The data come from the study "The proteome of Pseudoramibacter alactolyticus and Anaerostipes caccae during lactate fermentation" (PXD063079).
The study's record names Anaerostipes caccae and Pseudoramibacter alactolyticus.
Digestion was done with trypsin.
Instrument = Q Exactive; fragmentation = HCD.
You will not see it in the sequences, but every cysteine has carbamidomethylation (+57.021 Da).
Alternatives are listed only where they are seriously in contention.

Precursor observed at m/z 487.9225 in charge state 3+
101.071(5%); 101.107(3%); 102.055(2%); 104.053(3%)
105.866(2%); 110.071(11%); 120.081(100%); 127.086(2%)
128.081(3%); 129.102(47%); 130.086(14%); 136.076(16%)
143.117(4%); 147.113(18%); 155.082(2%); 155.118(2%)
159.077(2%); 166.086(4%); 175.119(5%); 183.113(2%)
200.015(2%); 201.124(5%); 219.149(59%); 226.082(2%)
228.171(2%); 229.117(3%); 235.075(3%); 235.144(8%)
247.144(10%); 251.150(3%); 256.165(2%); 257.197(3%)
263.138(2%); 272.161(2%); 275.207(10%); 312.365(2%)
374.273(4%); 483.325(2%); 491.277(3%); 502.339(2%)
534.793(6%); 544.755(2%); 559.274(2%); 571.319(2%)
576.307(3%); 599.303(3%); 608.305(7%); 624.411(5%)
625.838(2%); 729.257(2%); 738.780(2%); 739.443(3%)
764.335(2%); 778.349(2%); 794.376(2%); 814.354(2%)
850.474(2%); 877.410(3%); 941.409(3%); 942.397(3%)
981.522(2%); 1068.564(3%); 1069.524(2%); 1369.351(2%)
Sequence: FVM(+15.99)SNQDHLVKK
Estimated confidence: 0.99
Elemental formula: C64H104N18O19S
Error: +0.7 ppm
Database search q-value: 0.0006
Protein's organism: Pseudoramibacter alactolyticus
Precursor neutral mass: 1460.746 Da
Order not shown by the fragments: F1-V2, N5-Q6, H8-L9
Assigned peaks: 101.071 (immonium Q), 101.107 (immonium K), 104.053 (immonium M), 110.071 (immonium H), 120.081 (immonium F), 129.102 (y1-H2O), 130.086 (y1-NH3), 147.113 (y1), 219.149 (a2), 228.171 (internal VK), 235.075 (internal M(+15.99)S), 247.144 (b2), 251.150 (internal HL), 257.197 (y2-H2O), 275.207 (y2), 374.273 (y3), 491.277 (y8²⁺), 534.793 (y9²⁺), 576.307 (y10-CH4SO²⁺), 599.303 (y10-H2O²⁺), 608.305 (y10²⁺), 624.411 (y5), 739.443 (y6), 850.474 (y7-NH3), 1068.564 (y9)